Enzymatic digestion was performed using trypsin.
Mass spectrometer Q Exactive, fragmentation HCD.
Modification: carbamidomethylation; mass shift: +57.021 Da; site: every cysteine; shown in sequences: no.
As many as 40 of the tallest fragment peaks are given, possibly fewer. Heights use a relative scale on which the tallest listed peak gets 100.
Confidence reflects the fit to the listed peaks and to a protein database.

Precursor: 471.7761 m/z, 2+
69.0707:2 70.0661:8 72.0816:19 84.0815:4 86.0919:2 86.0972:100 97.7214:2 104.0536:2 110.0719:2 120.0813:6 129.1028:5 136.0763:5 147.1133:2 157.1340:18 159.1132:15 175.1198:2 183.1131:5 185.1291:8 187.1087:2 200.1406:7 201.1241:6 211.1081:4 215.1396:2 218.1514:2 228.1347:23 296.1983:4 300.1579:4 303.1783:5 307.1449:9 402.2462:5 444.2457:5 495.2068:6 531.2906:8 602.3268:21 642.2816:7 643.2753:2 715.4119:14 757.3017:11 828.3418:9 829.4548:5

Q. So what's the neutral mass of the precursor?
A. 941.538 Da, found by subtracting 1.00728 from the m/z and multiplying the difference by 2.

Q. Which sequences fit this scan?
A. LNIAEVGAR, confident, 99%

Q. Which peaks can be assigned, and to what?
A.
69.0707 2 none
70.0661 8 none
72.0816 19 Imm-V
84.0815 4 none
86.0919 2 none
86.0972 100 Imm-L/I
97.7214 2 none
104.0536 2 none
110.0719 2 none
120.0813 6 none
129.1028 5 none
136.0763 5 none
147.1133 2 none
157.1340 18 internal IA-CO
159.1132 15 none
175.1198 2 y1
183.1131 5 none
185.1291 8 internal IA
187.1087 2 none
200.1406 7 a2
201.1241 6 none
211.1081 4 b2-NH3
215.1396 2 none
218.1514 2 none
228.1347 23 b2
296.1983 4 none
300.1579 4 internal AEV
303.1783 5 y3
307.1449 9 none
402.2462 5 y4
444.2457 5 none
495.2068 6 none
531.2906 8 y5
602.3268 21 y6
642.2816 7 none
643.2753 2 none
715.4119 14 y7
757.3017 11 none
828.3418 9 none
829.4548 5 y8

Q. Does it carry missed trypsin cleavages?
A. No site was missed.

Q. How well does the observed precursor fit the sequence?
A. The m/z should be 471.7720 in theory, so the error is +8.7 ppm.

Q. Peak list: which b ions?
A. b2.

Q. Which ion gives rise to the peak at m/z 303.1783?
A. The ion observed at m/z 303.1783 is y3. It represents the last 3 residues (GAR), charge 1+.